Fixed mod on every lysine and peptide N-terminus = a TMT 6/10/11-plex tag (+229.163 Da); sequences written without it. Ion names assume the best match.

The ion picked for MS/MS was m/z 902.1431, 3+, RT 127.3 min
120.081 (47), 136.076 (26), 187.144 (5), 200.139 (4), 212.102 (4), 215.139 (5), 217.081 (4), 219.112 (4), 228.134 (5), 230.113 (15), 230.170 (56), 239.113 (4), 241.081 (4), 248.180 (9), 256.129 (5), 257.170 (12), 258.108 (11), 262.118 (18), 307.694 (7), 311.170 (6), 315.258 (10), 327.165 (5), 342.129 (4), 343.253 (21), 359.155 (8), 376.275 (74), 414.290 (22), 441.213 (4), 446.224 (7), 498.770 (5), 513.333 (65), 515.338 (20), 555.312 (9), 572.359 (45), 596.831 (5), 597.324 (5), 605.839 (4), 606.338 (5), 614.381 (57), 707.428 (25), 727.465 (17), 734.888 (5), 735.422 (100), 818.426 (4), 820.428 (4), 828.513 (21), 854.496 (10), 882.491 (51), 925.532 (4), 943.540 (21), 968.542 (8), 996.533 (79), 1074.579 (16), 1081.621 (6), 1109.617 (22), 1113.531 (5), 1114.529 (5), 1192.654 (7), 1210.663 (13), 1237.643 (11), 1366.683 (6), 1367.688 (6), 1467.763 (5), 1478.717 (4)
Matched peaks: 120.081: imm F, 136.076: imm Y, 187.144: int. LT-CO, 200.139: int. NL-CO, 212.102: int. TQ-H2O, 215.139: int. LT, 217.081: int. DT, 228.134: int. NL, 230.113: int. TQ, 230.170: cleaved tag, 239.113: int. TH, 257.170: y2^2, 258.108: int. QE, 262.118: int. FN, 307.694: y3^2, 315.258: a1, 343.253: b1, 359.155: int. TQE, 376.275: y1, 414.290: b2, 513.333: y2, 515.338: b3, 572.359: b4, 614.381: y3, 707.428: a5, 727.465: y4, 735.422: b5, 828.513: y5, 854.496: a6, 882.491: b6, 925.532: y6-H2O, 943.540: y6, 968.542: a7, 996.533: b7, 1074.579: y7, 1081.621: a8, 1109.617: b8, 1192.654: b9-H2O, 1210.663: b9, 1237.643: y8, 1366.683: y9, 1367.688: y9+i, 1467.763: b11
Sequence: LATGYFNLTQEYMDTLTHK - 0.99
Elemental formula: C117[13C]8H192N26[15N]2O36S
Monoisotopic mass: 2703.3984 Da
Intensity explained: 90%
Backbone bonds with an ion: 18 of 18
Protein's organism: Drosophila melanogaster

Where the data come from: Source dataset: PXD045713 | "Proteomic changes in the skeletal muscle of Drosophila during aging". The sample was prepared from Drosophila melanogaster. Sample details: run type: fraction series; strain: w1118; material: thorax (skeletal muscle), male; mixed conditions: age 1 week and 8 weeks; fraction: 8. The digesting enzyme was trypsin. Acquired on Orbitrap Fusion with HCD.